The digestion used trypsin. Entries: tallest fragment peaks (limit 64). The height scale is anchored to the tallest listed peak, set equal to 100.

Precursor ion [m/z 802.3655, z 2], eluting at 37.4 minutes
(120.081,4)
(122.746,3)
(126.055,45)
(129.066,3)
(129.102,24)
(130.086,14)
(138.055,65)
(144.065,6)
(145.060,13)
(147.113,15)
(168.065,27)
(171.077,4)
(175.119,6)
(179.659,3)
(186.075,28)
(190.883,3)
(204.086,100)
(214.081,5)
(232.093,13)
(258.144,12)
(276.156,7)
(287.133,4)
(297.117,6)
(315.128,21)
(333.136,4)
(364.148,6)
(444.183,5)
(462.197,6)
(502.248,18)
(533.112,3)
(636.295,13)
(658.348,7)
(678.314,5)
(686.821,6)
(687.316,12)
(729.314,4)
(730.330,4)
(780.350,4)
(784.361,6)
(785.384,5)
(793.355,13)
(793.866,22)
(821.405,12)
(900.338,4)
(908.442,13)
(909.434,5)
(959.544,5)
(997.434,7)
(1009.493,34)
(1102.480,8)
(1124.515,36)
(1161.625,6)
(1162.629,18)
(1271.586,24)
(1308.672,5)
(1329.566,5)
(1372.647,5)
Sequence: SGSTFDTSYRPEEK
Chance of being right: 0.99
Alternatives: n/a
Modifications: none
Molecular formula: C68H102N18O27
Matched intensity: 45%
Backbone bonds with an ion: 11 of 13
Stretches of unproven order: S1-G2, P11-E12
Interpreted peaks: imm. F (120.081), y1-H2O (129.102), y1-NH3 (130.086), b2 (145.060), y1 (147.113), b3-H2O (214.081), b3 (232.093), y2-H2O (258.144), y2 (276.156), b4-H2O (315.128), b4 (333.136), internal TFD (364.148), b5-H2O (462.197), y4 (502.248), y10 2+ (636.295), y5 (658.348), y11-NH3 2+ (678.314), y11 2+ (686.821), b13 2+ (729.314), y12 2+ (730.330), precursor-H2O 2+ (793.355), y6 (821.405), y7 (908.442), y8 (1009.493), b10 (1102.480), y9 (1124.515), y10 (1271.586), y11 (1372.647)